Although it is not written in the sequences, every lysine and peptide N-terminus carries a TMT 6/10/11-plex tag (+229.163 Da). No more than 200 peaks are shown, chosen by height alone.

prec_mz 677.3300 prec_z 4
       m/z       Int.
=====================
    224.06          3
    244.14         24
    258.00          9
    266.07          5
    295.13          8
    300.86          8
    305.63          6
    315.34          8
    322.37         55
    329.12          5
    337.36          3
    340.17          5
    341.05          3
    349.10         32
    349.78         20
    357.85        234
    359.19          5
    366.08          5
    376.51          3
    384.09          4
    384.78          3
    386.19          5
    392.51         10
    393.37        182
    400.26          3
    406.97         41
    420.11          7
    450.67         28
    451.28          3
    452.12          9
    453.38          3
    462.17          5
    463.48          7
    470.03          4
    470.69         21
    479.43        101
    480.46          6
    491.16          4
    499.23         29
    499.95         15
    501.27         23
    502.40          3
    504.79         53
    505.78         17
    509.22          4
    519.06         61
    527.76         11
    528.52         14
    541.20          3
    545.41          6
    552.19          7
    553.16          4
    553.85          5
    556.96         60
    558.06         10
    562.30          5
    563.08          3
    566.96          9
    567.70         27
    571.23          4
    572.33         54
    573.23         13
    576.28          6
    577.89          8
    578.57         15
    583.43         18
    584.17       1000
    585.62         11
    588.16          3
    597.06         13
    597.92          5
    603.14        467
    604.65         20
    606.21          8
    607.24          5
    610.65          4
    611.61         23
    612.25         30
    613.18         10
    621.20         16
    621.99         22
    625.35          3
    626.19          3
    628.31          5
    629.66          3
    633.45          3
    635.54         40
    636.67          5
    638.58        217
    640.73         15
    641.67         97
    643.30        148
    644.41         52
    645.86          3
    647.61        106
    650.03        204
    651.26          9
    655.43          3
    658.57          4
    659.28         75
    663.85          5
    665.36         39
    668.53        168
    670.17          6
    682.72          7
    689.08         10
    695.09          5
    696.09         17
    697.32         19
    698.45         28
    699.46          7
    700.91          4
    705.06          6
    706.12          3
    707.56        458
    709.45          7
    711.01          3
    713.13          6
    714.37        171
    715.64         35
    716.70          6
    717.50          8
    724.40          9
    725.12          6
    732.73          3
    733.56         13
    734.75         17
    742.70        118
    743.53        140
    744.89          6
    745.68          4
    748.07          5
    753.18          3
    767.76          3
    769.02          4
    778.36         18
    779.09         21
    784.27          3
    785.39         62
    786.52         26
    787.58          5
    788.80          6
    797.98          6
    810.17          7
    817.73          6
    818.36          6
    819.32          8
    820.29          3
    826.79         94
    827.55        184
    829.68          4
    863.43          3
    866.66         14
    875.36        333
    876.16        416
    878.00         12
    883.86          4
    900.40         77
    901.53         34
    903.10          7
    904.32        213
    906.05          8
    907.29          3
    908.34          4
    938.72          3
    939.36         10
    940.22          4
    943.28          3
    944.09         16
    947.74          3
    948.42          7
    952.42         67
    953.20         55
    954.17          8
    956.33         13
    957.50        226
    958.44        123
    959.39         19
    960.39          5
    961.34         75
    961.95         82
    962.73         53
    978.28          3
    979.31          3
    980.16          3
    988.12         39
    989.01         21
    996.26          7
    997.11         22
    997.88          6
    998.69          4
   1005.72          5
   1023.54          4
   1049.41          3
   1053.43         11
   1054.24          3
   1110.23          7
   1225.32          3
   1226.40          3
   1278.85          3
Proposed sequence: EAAAAAADGPPAADGEDGQDPHSK (prob. 0.99)
Mods: only the fixed ones
Calculated mass: 2705.2935 Da
Precursor error: -0.9 ppm
Organism: Homo sapiens
Termini: one end was not made by the enzyme
Residues whose order the peaks leave open: E1-A3, P11-A12, G15-E16, Q19-K24
Peak annotations:
* 357.85 = b(6)++
* 393.37 = b(7)++
* 470.69 = y(6)++
* 479.43 = b(9)++
* 499.23 = y(7)++
* 501.27 = b(3)
* 502.40 = b(3) isotope
* 556.96 = y(8)++
* 572.33 = b(4)
* 573.23 = b(4) isotope
* 584.17 = y(15)+++
* 603.14 = y(16)+++ or b(12)-H2O++
* 638.58 = b(13)-H2O++
* 641.67 = y(17)+++
* 643.30 = b(5)
* 644.41 = b(5) isotope
* 647.61 = b(13)++
* 650.03 = y(10)++
* 707.56 = y(11)++
* 714.37 = b(6)
* 742.70 = y(12)++
* 785.39 = b(7)
* 786.52 = b(7) isotope
* 826.79 = y(14)++
* 875.36 = y(15)++
* 900.40 = b(8)
* 901.53 = b(8) isotope
* 904.32 = y(16)++
* 952.42 = y(17)-H2O++
* 957.50 = b(9)
* 958.44 = b(9) isotope
* 961.34 = y(17)++

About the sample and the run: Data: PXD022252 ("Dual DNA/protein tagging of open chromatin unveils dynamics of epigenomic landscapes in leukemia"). The sample was prepared from Homo sapiens. Biotin-labelled nuclear lysates enriched on streptavidin beads, on-bead LysC/trypsin digestion, TMT labelling, pooling, basic reversed-phase fractionation into 24 fractions; nanoLC on Accucore C18, Orbitrap Fusion with SPS-MS3 TMT quantification. Experimental condition: material: nuclear lysate; extract: streptavidin enrichment of biotin-tagged chromatin proteins. Proteolysis: trypsin. MS/MS on LTQ Orbitrap, fragmentation by CID. Fragment masses are of low resolution, good to about 0.5 m/z.